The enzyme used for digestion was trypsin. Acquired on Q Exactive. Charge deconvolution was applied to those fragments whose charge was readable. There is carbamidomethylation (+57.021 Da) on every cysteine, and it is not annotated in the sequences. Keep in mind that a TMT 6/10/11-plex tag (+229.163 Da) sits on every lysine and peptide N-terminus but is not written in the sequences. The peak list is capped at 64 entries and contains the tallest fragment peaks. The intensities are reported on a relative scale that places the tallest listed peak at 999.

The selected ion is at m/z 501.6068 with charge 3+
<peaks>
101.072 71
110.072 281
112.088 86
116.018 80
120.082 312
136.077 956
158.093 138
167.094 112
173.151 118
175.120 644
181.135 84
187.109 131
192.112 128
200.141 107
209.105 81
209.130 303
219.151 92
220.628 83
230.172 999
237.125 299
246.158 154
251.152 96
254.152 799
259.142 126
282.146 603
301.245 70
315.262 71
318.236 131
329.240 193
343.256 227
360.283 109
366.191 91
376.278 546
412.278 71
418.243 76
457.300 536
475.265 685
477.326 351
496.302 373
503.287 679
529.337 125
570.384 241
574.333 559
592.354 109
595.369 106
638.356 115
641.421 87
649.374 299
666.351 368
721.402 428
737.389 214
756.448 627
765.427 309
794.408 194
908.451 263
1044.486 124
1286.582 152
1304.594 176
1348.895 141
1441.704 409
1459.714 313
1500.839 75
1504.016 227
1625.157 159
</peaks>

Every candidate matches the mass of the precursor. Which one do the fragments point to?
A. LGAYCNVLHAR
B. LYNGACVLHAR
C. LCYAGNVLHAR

C, peptide LCYAGNVLHAR. b and y ion matches: 8 for A, 7 for B and 11 for C.

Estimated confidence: almost certain
Interpreted peaks:
110.072 imm(H)
112.088 imm(R-17)
136.077 imm(Y)
158.093 y1-17
175.120 y1
192.112 y3^2+
230.172 whole tag
246.158 y2
315.262 a1
343.256 b1
366.191 y3-17
496.302 y4
503.287 b2
595.369 y5
638.356 a3
666.351 b3
737.389 b4
794.408 b5
908.451 b6